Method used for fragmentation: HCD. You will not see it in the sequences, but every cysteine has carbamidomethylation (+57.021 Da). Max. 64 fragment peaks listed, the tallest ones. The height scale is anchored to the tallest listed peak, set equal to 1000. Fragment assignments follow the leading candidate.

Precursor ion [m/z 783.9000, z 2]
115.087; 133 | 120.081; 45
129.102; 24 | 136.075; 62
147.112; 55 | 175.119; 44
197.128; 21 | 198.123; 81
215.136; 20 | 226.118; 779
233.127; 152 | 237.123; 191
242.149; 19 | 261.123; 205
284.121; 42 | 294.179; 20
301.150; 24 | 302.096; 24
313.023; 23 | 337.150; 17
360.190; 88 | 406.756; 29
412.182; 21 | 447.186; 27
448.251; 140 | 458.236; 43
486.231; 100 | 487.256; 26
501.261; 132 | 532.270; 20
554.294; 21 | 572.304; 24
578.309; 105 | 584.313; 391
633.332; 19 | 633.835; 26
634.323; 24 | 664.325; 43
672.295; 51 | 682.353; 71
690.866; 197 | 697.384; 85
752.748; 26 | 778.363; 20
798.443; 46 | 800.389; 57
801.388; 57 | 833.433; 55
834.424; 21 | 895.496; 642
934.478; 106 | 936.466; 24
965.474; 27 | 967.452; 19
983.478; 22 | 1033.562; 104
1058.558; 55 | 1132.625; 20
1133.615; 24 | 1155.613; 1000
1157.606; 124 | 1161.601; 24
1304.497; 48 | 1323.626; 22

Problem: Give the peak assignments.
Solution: 1155.613 y11+ | 226.118 int(PQ) | 895.496 y9+ | 584.313 y6+ | 261.123 int(PY) | 690.866 y13++ | 233.127 int(PY-CO) | 448.251 y9++ | 578.309 y11++ | 486.231 int(PQPY) | 198.123 int(PQ-CO) | 682.353 y13-NH3++ | 136.075 immonium Y | 1058.558 y10+ | 672.295 b6+ | 798.443 y8+ | 175.119 y1+ | 284.121 b3+ | 965.474 b9-H2O+ | 487.256 y5+ | 633.835 y12-H2O++ iso1 | 572.304 int(PYPTL) | 983.478 b9+ | 412.182 b4+ | 197.128 int(TL-H2O) | 215.136 int(TL) | 633.332 y12-H2O++

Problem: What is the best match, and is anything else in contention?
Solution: GEPQPYPTLPPGTGR
Chance of being right: 99%
Alternatives: none

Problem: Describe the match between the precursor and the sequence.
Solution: With a calculated m/z of 783.8992, the error comes to +1.0 ppm.

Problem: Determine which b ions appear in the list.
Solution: b3, b4, b6 and b9.

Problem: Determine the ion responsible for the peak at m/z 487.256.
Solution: m/z 487.256 is assigned as y5+, that is, the last 5 residues (PGTGR), charge 1+.